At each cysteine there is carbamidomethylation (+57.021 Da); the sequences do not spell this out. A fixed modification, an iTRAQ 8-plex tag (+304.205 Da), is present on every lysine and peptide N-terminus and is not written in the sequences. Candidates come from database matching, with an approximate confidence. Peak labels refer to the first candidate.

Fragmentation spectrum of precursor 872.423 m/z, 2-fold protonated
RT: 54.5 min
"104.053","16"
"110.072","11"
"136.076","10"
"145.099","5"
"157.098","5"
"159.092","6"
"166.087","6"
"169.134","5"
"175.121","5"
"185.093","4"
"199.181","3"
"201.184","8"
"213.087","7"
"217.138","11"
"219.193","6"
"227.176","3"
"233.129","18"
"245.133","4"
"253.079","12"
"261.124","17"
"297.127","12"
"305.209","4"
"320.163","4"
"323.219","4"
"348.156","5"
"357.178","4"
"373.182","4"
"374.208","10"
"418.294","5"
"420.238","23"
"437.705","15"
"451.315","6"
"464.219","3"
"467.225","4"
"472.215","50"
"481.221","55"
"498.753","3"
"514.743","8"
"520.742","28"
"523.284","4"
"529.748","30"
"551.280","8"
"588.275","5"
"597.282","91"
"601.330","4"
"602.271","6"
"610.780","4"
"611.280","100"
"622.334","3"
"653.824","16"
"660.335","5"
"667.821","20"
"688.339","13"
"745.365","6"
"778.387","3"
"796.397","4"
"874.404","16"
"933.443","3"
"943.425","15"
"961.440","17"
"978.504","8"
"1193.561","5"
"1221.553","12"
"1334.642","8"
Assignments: 166.087 [y1 +F]; 297.127 [y2 +M]; 1193.561 [y10]; 597.282 [y10++]; 420.238 [b1 +D]; 551.280 [b2 +M]; 688.339 [b3 +H]; 745.365 [b4 +G]; 874.404 [b5 +E]; 961.440 [b6 +S]; 481.221 [b6++]; 529.748 [b7++ +P]; 1221.553 [b8 +Y]; 611.280 [b8++]; 1334.642 [b9 +L]; 667.821 [b9++]; 588.275 [y10-H2O++]; 943.425 [b6-H2O]; 472.215 [b6-H2O++]; 520.742 [b7-H2O++]; 602.271 [b8-H2O++]; 523.284 [a2]; 933.443 [a6]; 157.098 [int SP-CO]; 185.093 [int SP]; 199.181 [int LI-CO]; 217.138 [int IM-CO]; 227.176 [int LI]; 233.129 [int PY-CO]; 245.133 [int IM]; 261.124 [int PY]; 348.156 [int SPY]; 374.208 [int PYL]; 104.053 [imm(M)]; 110.072 [imm(H)]; 136.076 [imm(Y)]
Proposed sequence: DMHGESPYLIMF - secure, 99%
Molecular formula: C72[13C]7H118N17[15N]O22S2; Theoretical neutral mass: 1742.8315 Da; Matched intensity: 80%; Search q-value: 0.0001; Order not shown by the fragments: none

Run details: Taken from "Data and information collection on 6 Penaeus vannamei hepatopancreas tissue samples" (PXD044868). The sample was obtained from Penaeus vannamei. Hepatopancreas protein extraction, iTRAQ labelling of pooled subgroups (3 per group), LC-MS/MS on a Q Exactive HF. The sample: material: hepatopancreas; treatment: white spot syndrome virus infection; time: 12 h post infection. Protease used: trypsin. Acquisition instrument: Q Exactive HF.